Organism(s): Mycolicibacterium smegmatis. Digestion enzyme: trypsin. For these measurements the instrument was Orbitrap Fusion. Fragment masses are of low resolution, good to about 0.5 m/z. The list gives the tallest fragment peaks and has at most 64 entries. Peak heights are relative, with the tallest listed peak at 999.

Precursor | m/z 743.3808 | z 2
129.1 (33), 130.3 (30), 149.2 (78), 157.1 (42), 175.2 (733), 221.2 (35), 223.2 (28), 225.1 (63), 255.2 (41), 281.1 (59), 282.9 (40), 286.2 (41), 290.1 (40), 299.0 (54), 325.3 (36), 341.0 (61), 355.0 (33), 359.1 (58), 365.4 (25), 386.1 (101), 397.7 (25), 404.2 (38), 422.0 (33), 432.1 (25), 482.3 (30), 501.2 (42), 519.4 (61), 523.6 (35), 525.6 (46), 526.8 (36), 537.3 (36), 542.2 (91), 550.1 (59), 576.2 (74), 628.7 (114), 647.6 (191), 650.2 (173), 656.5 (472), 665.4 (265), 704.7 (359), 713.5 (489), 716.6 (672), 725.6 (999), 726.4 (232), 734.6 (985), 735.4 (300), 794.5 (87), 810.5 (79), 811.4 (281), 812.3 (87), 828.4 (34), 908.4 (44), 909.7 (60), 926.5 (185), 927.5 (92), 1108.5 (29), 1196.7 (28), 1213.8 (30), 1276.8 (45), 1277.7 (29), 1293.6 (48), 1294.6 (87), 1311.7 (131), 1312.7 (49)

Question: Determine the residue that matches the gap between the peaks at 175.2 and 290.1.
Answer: The peaks are 114.9 apart, matching aspartate (D) with residue mass 115.0.

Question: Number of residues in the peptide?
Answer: It contains 12 residues.

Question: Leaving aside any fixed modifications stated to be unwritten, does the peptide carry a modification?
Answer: Modifications to report: none.

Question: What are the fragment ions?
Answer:
129.1	a1
157.1	y1-H2O
175.2	y1
290.1	y2
386.1	y3-H2O
404.2	y3
542.2	y4-H2O or b9²⁺
647.6	b11-H2O²⁺
656.5	b11²⁺ or y11-H2O²⁺
665.4	y11²⁺
734.6	prec-H2O²⁺
794.5	b7-NH3
811.4	b7
812.3	b7+i
908.4	b8-H2O
926.5	b8
927.5	b8+i
1196.7	b10
1293.6	b11-H2O
1294.6	b11-NH3
1311.7	b11

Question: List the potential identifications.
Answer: RIQLANDDRNDR [highly likely]